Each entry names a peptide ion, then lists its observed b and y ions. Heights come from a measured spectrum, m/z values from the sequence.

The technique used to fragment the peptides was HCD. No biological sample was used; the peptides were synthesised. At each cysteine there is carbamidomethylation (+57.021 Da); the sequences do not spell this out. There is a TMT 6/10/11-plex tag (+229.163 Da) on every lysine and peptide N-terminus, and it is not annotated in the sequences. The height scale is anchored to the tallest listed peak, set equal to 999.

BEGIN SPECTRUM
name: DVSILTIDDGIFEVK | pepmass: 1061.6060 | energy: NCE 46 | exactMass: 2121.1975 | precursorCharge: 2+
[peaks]
921.561 40 (y6), 858.513 90 (b6), 757.466 190 (b5), 751.455 80 (y4), 644.382 360 (b4),
604.387 70 (y3), 531.298 969 (b3), 475.344 170 (y2), 444.266 360 (b2), 376.276 410 (y1),
345.197 999 (b1)
END SPECTRUM

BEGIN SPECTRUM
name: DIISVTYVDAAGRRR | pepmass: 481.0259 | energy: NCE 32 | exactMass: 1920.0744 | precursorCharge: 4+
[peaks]
757.466 90 (b5), 675.865 300 (y12++), 658.397 450 (b4), 632.349 160 (y11++), 582.815 999 (y10++),
571.365 320 (b3), 532.291 639 (y9++), 458.281 769 (b2), 450.760 559 (y8++), 401.226 290 (y7++),
345.197 160 (b1), 343.712 320 (y6++), 175.119 440 (y1)
END SPECTRUM

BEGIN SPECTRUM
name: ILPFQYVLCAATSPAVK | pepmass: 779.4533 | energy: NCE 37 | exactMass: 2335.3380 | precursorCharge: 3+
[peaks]
1505.839 20 (b11), 1434.802 20 (b10), 1363.765 30 (b9), 1246.703 30 (y10), 1203.734 150 (b8),
1133.619 60 (y9), 1090.650 290 (b7), 991.581 450 (b6), 973.588 80 (y8), 902.551 130 (y7),
831.514 260 (y6), 828.518 689 (b5), 730.466 280 (y5), 700.460 170 (b4), 643.434 999 (y4),
553.391 10 (b3), 546.381 70 (y3), 475.344 220 (y2), 456.338 340 (b2), 376.276 340 (y1),
365.737 10 (y5++), 343.254 70 (b1), 322.221 90 (y4++)
END SPECTRUM

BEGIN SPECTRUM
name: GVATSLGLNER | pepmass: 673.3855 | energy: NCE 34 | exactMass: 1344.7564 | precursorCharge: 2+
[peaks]
1171.652 240 (b10), 1059.579 120 (y10), 1042.609 140 (b9), 960.511 370 (y9), 928.567 230 (b8),
889.474 190 (y8), 815.482 659 (b7), 788.426 170 (y7), 758.461 270 (b6), 701.394 110 (y6),
645.377 470 (b5), 588.310 150 (y5), 558.345 270 (b4), 531.289 30 (y4), 457.297 360 (b3),
418.204 70 (y3), 386.260 559 (b2), 304.162 110 (y2), 287.192 470 (b1), 175.119 999 (y1)
END SPECTRUM

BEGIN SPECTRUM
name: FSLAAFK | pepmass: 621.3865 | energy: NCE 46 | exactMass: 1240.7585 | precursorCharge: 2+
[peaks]
865.534 90 (y6), 778.502 60 (y5), 719.429 250 (b5), 665.418 220 (y4), 648.392 709 (b4),
594.381 300 (y3), 577.355 639 (b3), 523.344 390 (y2), 464.271 999 (b2), 377.239 639 (b1),
376.276 490 (y1)
END SPECTRUM

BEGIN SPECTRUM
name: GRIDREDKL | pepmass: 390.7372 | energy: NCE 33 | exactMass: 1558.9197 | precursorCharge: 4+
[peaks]
733.429 31 (y4), 604.387 46 (y3), 559.324 108 (y7++), 536.291 108 (b7++), 502.782 184 (y6++),
489.360 369 (y2), 478.777 31 (b6++), 445.269 123 (y5++), 414.256 31 (b5++), 373.219 61 (y7+++),
357.863 999 (b7+++), 336.206 246 (b4++), 319.521 61 (b6+++), 287.192 31 (b1), 276.506 92 (b5+++),
222.150 138 (b2++), 132.102 108 (y1)
END SPECTRUM

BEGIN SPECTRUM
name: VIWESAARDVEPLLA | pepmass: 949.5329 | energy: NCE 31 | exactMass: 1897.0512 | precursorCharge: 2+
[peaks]
1695.927 10 (b13), 1569.827 170 (y14), 1485.790 140 (b11), 1456.743 190 (y13), 1356.747 30 (b10),
1270.664 100 (y12), 1257.679 20 (b9), 1142.652 60 (b8), 1141.621 140 (y11), 1054.589 40 (y10),
986.551 40 (b7), 983.552 40 (y9), 915.514 60 (b6), 912.515 30 (y8), 905.009 889 (b14++),
848.467 929 (b13++), 844.477 60 (b5), 791.925 320 (b12++), 757.445 210 (b4), 743.399 959 (b11++),
678.877 110 (b10++), 629.343 340 (b9++), 628.402 150 (b3), 571.830 80 (b8++), 542.318 40 (y5),
442.323 639 (b2), 413.276 370 (y4), 329.239 999 (b1), 316.223 20 (y3), 203.139 130 (y2)
END SPECTRUM

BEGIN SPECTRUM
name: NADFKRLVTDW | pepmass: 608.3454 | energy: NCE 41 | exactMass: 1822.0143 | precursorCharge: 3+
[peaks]
789.425 40 (y6), 740.411 310 (y10++), 704.893 60 (y9++), 677.346 50 (b4), 652.398 20 (b7++),
647.379 350 (y8++), 595.856 30 (b6++), 573.845 100 (y7++), 530.277 999 (b3), 517.805 250 (b5++),
421.172 20 (y3), 415.250 210 (b2), 344.213 240 (b1), 320.124 140 (y2), 205.097 240 (y1)
END SPECTRUM

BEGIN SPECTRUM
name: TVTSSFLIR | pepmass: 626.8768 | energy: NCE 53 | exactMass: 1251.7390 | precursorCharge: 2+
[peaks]
852.466 20 (b6), 823.467 20 (y7), 722.420 20 (y6), 705.398 230 (b5), 635.388 20 (y5),
548.355 30 (y4), 531.334 250 (b3), 430.286 380 (b2), 401.287 60 (y3), 331.218 599 (b1),
288.203 120 (y2), 175.119 999 (y1)
END SPECTRUM

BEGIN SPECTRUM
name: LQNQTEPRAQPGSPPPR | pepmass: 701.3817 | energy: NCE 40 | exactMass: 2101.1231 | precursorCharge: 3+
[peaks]
1159.633 30 (y11), 1040.557 10 (b7), 964.513 60 (b16++), 943.505 410 (b6), 906.479 190 (y9),
880.445 120 (y16++), 867.460 20 (b14++), 835.442 70 (y8), 818.934 360 (b13++), 816.416 70 (y15++),
814.462 140 (b5), 775.418 140 (b12++), 759.395 20 (y14++), 746.907 10 (b11++), 713.414 150 (b4),
707.383 400 (y7), 698.381 190 (b10++), 695.365 80 (y13++), 644.841 10 (y12++), 634.351 20 (b9++),
610.331 60 (y6), 598.833 50 (b8++), 585.356 140 (b3), 580.320 999 (y11++), 553.309 40 (y5),
531.794 10 (y10++), 471.313 180 (b2), 466.277 300 (y4), 369.224 80 (y3), 354.195 10 (y7++),
343.254 210 (b1), 272.172 50 (y2), 233.642 20 (y4++), 175.119 180 (y1)
END SPECTRUM

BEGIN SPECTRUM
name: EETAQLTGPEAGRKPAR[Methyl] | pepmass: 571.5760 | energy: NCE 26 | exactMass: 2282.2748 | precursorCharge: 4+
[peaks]
901.483 80 (b6), 812.478 70 (y13++), 788.399 460 (b5), 748.449 380 (y12++), 699.056 60 (b16+++),
691.907 999 (y11++), 660.340 320 (b4), 643.026 50 (b14+++), 641.383 839 (y10++), 612.872 539 (y9++),
599.349 30 (y15+++), 589.303 180 (b3), 565.667 80 (y14+++), 541.988 240 (y13+++), 499.825 30 (y7++),
499.302 220 (y12+++), 488.255 40 (b2), 461.607 380 (y11+++), 427.924 160 (y10+++), 408.917 110 (y9+++),
359.213 30 (b1), 357.224 30 (y3), 333.552 90 (y7+++), 189.135 60 (y1)
END SPECTRUM

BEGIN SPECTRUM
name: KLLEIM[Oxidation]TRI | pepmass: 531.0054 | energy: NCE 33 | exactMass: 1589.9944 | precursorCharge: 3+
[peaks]
1004.581 50 (y8), 891.497 90 (y7), 778.413 140 (y6), 652.407 130 (b7++), 601.883 490 (b6++),
536.286 50 (y4), 528.365 729 (b5++), 471.823 999 (b4++), 407.302 689 (b3++), 389.251 80 (y3),
350.760 470 (b2++), 294.218 390 (b1++), 288.203 130 (y2), 132.102 80 (y1)
END SPECTRUM

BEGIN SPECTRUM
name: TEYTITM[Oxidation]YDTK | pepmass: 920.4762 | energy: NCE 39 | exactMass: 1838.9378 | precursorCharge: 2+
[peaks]
938.503 330 (b6), 837.456 360 (b5), 755.414 130 (y4), 724.371 619 (b4), 623.324 400 (b3),
592.350 150 (y3), 477.323 999 (y2), 460.260 559 (b2), 376.276 490 (y1), 331.218 250 (b1)
END SPECTRUM

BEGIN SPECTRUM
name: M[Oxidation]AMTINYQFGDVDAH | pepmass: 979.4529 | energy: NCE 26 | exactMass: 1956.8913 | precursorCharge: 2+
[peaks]
1802.829 130 (b14), 1731.792 87 (b13), 1616.765 43 (b12), 1581.700 43 (y14), 1517.697 130 (b11),
1379.623 43 (y12), 1345.648 130 (b9), 1198.580 261 (b8), 1165.491 130 (y10), 1070.521 217 (b7),
1051.448 87 (y9), 907.458 217 (b6), 888.385 43 (y8), 793.415 261 (b5), 760.326 261 (y7),
680.331 130 (b4), 613.258 261 (y6), 579.283 130 (b3), 556.236 43 (y5), 448.243 87 (b2),
441.209 261 (y4), 377.206 130 (b1), 342.141 478 (y3), 227.114 695 (y2), 156.077 999 (y1)
END SPECTRUM